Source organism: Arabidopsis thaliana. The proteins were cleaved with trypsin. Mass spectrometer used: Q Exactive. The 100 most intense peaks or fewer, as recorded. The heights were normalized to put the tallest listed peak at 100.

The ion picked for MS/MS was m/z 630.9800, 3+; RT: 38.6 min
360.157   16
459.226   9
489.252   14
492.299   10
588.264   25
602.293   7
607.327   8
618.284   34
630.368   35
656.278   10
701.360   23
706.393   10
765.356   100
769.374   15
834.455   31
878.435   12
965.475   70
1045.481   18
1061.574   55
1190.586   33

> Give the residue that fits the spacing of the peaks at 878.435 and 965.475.
The difference is 87.040, which corresponds to serine (S), residue mass 87.032.

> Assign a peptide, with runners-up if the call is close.
MVEVEIPQSLFEEQGR (confident, 99%)

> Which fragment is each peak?
360.157 -> b(3); 459.226 -> b(4); 588.264 -> b(5); 618.284 -> y(5); 701.360 -> b(6); 765.356 -> y(6); 878.435 -> y(7); 965.475 -> y(8); 1190.586 -> y(10)